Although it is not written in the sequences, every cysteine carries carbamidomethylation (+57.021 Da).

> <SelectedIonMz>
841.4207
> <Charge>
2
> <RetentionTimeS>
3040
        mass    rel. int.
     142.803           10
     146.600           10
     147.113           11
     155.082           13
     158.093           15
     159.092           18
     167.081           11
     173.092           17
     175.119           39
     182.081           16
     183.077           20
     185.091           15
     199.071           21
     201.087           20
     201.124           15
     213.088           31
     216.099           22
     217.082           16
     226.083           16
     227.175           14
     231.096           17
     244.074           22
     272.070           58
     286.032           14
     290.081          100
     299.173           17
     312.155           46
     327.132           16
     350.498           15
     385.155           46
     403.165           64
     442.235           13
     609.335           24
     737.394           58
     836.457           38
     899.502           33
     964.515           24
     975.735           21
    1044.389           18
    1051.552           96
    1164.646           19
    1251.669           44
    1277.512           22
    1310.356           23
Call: EAETSLSQVQSYIAR
Match confidence: confident, 99%
Mods: none
Monoisotopic mass: 1680.8319 Da
Mass error: -3.0 ppm
Intensity explained: 34%
Bond coverage: 9 of 14
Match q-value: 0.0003
Protein: Structural maintenance of chromosomes protein (MMYC01_207576, A0A175VV81)
Precursor neutral mass: 1680.827 Da
Residues whose order the peaks leave open: E1-A2, E3-T4, S11-A14
Peak assignments:
1051.552 → y9
737.394 → y6
1251.669 → y11
175.119 → y1
836.457 → y7
964.515 → y8
609.335 → y5
183.077 → b2-H2O
201.087 → b2
1164.646 → y10
173.092 → a2
158.093 → y1-NH3

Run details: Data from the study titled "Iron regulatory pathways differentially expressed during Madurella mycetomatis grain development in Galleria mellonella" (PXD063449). The sample originates from Madurella mycetomatis. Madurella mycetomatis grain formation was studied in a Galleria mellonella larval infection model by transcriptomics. Sample details: strain: MM55; material: mycelia; treatment: iron limitation; time: 7 days; medium: iron-deplete yeast nitrogen base with glucose and glutamine, pH 6.5; extract: SDS lysate, FASP tryptic digest. Proteins were subjected to digestion with trypsin. Peptides were fragmented with HCD and the spectra were recorded on Q Exactive.